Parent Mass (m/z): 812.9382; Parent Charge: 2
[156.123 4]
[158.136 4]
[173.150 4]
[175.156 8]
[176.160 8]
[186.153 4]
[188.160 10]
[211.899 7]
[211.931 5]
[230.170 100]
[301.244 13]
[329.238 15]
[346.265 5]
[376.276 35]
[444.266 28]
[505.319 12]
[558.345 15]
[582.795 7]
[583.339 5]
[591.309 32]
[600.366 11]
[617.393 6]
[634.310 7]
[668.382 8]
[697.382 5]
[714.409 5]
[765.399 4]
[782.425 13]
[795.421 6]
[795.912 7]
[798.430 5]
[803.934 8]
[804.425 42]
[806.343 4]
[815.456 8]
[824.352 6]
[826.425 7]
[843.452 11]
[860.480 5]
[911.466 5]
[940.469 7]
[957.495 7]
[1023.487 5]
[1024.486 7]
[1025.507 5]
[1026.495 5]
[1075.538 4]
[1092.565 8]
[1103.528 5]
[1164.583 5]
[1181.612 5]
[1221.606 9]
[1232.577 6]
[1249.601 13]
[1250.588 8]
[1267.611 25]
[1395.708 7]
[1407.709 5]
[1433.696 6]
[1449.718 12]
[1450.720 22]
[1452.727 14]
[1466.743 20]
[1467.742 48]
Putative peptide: [+229.1629]-VDRNENYEK[+229.1629] (prob. 99%)
Elemental formula: C64[13C]8H115N17[15N]2O23 | Mass error: -0.2 ppm | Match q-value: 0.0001 | Source protein: Fatty acid-binding protein, intestinal (Fabp2, P55050) | Residues: 9-17 | Species: Mus musculus | Stretches of unproven order: none
Identified fragments:
- 230.170: intact tag
- 301.244: a1
- 329.238: b1
- 376.276: y1
- 444.266: b2
- 505.319: y2
- 582.795: y7-NH3^2
- 583.339: b3-NH3
- 591.309: y7^2
- 600.366: b3
- 668.382: y3
- 697.382: b4-NH3
- 714.409: b4
- 765.399: y4-NH3
- 782.425: y4
- 803.934: parent-H2O^2
- 804.425: parent-NH3^2
- 815.456: a5
- 826.425: b5-NH3
- 843.452: b5
- 911.466: y5
- 940.469: b6-NH3
- 957.495: b6
- 1025.507: y6
- 1103.528: b7-NH3
- 1164.583: y7-NH3
- 1181.612: y7
- 1221.606: a8
- 1232.577: b8-NH3
- 1249.601: b8

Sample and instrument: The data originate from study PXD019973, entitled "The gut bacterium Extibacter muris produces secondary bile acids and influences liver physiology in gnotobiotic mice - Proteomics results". Biological source: Mus musculus. Sample conditions: material: liver. Digestion was done with trypsin. These spectra were measured on Q Exactive HF.